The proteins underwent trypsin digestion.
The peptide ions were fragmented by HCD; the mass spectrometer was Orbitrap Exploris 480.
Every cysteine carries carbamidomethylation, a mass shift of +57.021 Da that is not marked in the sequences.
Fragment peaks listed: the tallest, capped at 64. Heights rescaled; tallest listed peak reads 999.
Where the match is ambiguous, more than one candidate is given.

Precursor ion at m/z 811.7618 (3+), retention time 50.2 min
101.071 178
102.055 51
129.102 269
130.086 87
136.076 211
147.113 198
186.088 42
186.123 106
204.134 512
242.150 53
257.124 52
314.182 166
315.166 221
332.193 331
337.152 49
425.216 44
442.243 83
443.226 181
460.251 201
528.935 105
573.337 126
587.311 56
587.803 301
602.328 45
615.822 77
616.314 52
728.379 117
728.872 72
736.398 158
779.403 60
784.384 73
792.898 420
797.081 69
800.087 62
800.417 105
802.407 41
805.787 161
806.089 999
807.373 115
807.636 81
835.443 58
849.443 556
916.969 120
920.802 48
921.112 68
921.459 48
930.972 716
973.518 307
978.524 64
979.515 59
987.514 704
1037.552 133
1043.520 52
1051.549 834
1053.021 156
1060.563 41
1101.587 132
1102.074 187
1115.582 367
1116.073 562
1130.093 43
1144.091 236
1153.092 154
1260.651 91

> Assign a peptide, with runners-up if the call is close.
NALRRPSYTNGPQEIYIQQGK (confidence 0.99)

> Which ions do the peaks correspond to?
y1 at 147.113 | y2 at 204.134 | y3 at 332.193 | y4 at 460.251 | y5 at 573.337 | y6 at 736.398 | y8 at 978.524 | y10^2 at 602.328 | y11 at 1260.651 | b2 at 186.088 | b10^2 at 587.311 | b11^2 at 615.822 | b13^2 at 728.379 | b14^2 at 792.898 | b15^2 at 849.443 | b16^2 at 930.972 | b17^2 at 987.514 | b18^2 at 1051.549 | b19^2 at 1115.582 | b20^2 at 1144.091 | y1-18 at 129.102 | y1-17 at 130.086 | y2-18 at 186.123 | y3-18 at 314.182 | y3-17 at 315.166 | y4-18 at 442.243 | y4-17 at 443.226 | y19-17^2 at 1116.073 | b14-17^2 at 784.384 | precursor-17^3 at 806.089 | int. IQ at 242.150 | int. QQ at 257.124 | imm Q at 101.071 | imm E at 102.055 | imm Y at 136.076

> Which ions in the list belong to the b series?
b2, b10, b11, b13, b14, b15, b16, b17, b18, b19 and b20.

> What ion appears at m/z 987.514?
The peak at m/z 987.514 belongs to b17^2, i.e. the first 17 residues (NALRRPSYTNGPQEIYI), charge 2+.

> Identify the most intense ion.
The ion precursor-17^3 gives the peak at m/z 806.089; it corresponds to the whole peptide after loss of ammonia.